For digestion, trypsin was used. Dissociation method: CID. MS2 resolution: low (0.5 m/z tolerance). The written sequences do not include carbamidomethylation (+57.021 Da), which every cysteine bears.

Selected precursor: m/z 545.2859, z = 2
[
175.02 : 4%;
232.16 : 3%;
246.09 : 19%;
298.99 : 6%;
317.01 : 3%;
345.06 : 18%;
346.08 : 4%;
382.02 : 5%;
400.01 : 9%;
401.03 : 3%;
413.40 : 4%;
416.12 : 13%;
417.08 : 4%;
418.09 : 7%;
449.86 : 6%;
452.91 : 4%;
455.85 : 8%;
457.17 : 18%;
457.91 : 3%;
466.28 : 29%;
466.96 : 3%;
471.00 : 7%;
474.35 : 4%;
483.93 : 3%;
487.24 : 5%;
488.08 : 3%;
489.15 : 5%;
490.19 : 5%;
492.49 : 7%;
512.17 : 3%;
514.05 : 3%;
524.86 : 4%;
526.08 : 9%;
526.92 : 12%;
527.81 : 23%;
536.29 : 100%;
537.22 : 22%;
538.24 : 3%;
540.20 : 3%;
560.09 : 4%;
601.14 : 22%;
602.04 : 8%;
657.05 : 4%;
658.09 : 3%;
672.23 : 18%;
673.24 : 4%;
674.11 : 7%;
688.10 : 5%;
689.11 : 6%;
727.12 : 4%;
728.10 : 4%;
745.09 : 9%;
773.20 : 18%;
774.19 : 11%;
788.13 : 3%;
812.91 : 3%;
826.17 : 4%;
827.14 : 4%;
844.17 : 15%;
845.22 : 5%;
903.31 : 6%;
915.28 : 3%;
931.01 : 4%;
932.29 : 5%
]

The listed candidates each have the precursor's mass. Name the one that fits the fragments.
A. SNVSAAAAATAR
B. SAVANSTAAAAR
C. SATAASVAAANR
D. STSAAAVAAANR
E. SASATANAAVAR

Answer E: SASATANAAVAR.

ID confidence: 99%
Peaks accounted for:
ion	m/z
y1	175.02
y2 or b3	246.09
b4-H2O	298.99
b4	317.01
y3	345.06
b5-H2O	400.01
b5-H2O isotope	401.03
y4	416.12
y4 isotope	417.08
b5	418.09
y10-H2O++	457.17
y10++	466.28
b6-H2O	471.00
y5	487.24
b6	489.15
parent-H2O++	536.29
y6	601.14
y6 isotope	602.04
b8-NH3	657.05
y7	672.23
y7 isotope	673.24
b8	674.11
b9-H2O	727.12
b9	745.09
y8	773.20
y8 isotope	774.19
b10 or y9	844.17
b11	915.28